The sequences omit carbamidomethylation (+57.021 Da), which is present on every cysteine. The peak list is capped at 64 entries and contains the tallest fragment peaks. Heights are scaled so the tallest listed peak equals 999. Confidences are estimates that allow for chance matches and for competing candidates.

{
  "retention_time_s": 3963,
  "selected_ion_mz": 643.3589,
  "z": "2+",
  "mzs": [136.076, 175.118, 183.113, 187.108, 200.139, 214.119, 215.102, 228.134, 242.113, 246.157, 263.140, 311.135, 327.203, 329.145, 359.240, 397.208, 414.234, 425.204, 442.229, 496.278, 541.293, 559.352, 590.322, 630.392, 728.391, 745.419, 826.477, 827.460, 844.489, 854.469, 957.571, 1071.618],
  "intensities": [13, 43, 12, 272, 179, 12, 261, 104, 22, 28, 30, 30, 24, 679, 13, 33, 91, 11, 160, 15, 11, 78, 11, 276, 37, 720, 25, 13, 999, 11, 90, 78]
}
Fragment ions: 175.12 = y1 +R, 246.16 = y2 +A, 359.24 = y3 +I, 559.35 = y5 +SL, 630.39 = y6 +A, 745.42 = y7 +N(+0.98), 844.49 = y8 +V, 957.57 = y9 +I, 1071.62 = y10 +N, 215.10 = b2 +DV, 329.15 = b3 +N, 442.23 = b4 +I, 541.29 = b5 +V, 728.39 = y7-NH3, 826.48 = y8-H2O, 827.46 = y8-NH3, 414.23 = y8-NH3++, 311.14 = b3-H2O, 425.20 = b4-NH3, 187.11 = a2, 200.14 = internal-NI-CO, 214.12 = internal-VN, 228.13 = internal-NI, 327.20 = internal-VNI
Peptide candidates:
1) DVNIVN(+0.98)ASLIAR	0.99
PTMs: deamidation on N6
Backbone bonds with an ion: 9 of 11
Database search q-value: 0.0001
From protein: D-3-phosphoglycerate dehydrogenase (SMACR_03452, A0A8S8ZXM4)
Protein positions: 458-469
Neutral mass: 1284.703 Da

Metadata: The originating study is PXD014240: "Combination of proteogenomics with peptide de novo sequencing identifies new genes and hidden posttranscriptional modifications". Origin (species): Sordaria macrospora. enzyme=trypsin.